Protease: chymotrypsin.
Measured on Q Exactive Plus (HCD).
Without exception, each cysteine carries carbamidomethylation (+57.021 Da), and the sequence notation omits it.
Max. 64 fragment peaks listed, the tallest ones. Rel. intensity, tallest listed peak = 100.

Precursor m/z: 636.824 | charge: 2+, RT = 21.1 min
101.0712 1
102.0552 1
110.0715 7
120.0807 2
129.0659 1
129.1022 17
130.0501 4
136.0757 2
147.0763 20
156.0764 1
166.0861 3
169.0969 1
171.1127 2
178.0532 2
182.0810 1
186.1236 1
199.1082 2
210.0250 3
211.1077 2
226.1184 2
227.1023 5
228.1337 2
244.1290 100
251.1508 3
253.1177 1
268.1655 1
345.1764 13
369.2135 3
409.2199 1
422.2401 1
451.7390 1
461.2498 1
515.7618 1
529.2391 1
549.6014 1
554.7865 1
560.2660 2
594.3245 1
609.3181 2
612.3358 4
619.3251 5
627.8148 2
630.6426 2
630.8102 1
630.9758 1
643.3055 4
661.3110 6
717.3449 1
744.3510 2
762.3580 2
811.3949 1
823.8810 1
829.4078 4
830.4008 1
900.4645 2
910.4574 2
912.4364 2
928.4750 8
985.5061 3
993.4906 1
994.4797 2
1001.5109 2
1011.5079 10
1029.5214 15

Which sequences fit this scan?
KDSTQTPAVTPQ (prob. 0.99)

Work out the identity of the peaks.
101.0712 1 Q immonium
102.0552 1 none
110.0715 7 none
120.0807 2 none
129.0659 1 y1-H2O
129.1022 17 none
130.0501 4 y1-NH3
136.0757 2 none
147.0763 20 y1
156.0764 1 none
166.0861 3 none
169.0969 1 internal-PA
171.1127 2 internal-AV
178.0532 2 none
182.0810 1 none
186.1236 1 none
199.1082 2 internal-TP
210.0250 3 none
211.1077 2 none
226.1184 2 b2-H2O
227.1023 5 b2-NH3
228.1337 2 none
244.1290 100 b2
251.1508 3 none
253.1177 1 none
268.1655 1 internal-PAV
345.1764 13 y3
369.2135 3 internal-TPAV
409.2199 1 none
422.2401 1 none
451.7390 1 none
461.2498 1 none
515.7618 1 none
529.2391 1 none
549.6014 1 none
554.7865 1 b11-H2O^2
560.2660 2 b5
594.3245 1 y6-H2O
609.3181 2 none
612.3358 4 y6
619.3251 5 none
627.8148 2 p-H2O^2
630.6426 2 none
630.8102 1 none
630.9758 1 none
643.3055 4 b6-H2O
661.3110 6 b6
717.3449 1 none
744.3510 2 none
762.3580 2 none
811.3949 1 b8-H2O
823.8810 1 none
829.4078 4 b8
830.4008 1 none
900.4645 2 none
910.4574 2 b9-H2O
912.4364 2 none
928.4750 8 b9
985.5061 3 none
993.4906 1 none
994.4797 2 none
1001.5109 2 none
1011.5079 10 b10-H2O
1029.5214 15 b10